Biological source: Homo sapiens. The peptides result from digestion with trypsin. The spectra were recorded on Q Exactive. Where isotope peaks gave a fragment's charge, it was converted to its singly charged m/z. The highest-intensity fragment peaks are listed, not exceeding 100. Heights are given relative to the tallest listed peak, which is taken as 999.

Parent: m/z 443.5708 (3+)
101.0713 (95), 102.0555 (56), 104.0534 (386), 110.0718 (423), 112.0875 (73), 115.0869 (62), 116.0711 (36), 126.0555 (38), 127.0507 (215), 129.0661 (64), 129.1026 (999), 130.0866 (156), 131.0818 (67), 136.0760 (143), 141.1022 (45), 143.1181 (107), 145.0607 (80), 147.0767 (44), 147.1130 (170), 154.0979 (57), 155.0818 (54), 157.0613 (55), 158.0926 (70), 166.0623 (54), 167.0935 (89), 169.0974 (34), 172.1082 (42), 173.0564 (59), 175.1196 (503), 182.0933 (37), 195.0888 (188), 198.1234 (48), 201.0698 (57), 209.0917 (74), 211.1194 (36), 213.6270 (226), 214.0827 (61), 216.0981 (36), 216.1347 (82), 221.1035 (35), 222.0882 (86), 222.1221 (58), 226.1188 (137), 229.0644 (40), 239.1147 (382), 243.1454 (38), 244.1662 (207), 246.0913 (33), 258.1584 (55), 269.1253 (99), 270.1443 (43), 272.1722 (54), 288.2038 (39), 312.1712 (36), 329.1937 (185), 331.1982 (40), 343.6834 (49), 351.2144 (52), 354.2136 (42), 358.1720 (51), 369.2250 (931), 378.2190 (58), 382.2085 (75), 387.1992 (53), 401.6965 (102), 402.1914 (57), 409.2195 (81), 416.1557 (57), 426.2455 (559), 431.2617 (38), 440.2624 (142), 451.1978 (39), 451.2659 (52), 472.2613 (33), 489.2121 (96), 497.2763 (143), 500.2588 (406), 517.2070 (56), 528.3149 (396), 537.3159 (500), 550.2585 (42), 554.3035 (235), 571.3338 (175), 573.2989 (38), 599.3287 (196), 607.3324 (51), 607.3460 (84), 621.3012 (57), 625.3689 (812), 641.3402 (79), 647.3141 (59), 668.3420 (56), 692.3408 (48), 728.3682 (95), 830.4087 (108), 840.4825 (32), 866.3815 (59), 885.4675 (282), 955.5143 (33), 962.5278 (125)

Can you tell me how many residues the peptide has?
Number of residues: 12.

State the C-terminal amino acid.
It is lysine (K).

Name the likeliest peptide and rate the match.
- MNKDSKPPGNLK (confidence 99%)

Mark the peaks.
[(104.0534, "imm(M)"), (129.1026, "y1-H2O"), (130.0866, "y1-NH3"), (147.1130, "y1"), (216.1347, "y4++"), (229.0644, "b2-NH3"), (246.0913, "b2"), (431.2617, "y4"), (489.2121, "b4"), (528.3149, "y5"), (599.3287, "y11++"), (625.3689, "y6"), (955.5143, "y9")]

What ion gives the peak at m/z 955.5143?
Ion: y9. m/z: 955.5143. Corresponds to the last 9 residues (DSKPPGNLK), charge 1+.

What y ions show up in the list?
y1, y4, y5, y6, y9 and y11.

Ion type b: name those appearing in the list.
b2 and b4.